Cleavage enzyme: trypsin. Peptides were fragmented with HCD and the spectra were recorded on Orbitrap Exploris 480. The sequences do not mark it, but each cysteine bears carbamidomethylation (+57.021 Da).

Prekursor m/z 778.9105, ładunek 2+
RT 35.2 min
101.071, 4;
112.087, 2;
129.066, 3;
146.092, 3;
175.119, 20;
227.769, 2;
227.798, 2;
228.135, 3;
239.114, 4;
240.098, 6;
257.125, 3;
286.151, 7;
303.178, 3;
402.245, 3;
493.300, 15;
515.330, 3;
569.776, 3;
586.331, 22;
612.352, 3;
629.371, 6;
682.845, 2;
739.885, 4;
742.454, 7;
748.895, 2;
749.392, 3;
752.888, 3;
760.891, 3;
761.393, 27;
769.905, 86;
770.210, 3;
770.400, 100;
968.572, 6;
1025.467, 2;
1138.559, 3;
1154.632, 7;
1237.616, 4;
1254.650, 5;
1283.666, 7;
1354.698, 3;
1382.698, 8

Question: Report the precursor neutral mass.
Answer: M = (m/z − 1.00728) × 2 = 1555.806 Da.

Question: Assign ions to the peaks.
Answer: y1 +R (175.12), y2 +Q (303.18), y3 +V (402.25), y4 +L (515.33), y5 +N (629.37), y6 +L (742.45), y8^2 +SR (493.30), y10^2 +GE (586.33), b2 +QQ (257.13), b11 (1254.65), b12 +Q (1382.70), y2-NH3 (286.15), y5-NH3 (612.35), y8-NH3 (968.57), y10-NH3 (1154.63), y11-NH3 (1283.67), b2-H2O (239.11), b2-NH3 (240.10), b9-NH3 (1025.47), b10-NH3 (1138.56), b10-NH3^2 (569.78), b11-NH3 (1237.62), b12-H2O^2 (682.85), a1 (101.07), precursor-H2O^2 (769.91), precursor-NH3^2 (770.40), int(LN) (228.14), Imm-R-NH3 (112.09)

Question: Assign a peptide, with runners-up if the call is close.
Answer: QQEGESRLNLVQR
Posterior probability: 99%

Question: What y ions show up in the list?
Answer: y1, y2, y3, y4, y5, y6, y8 and y10.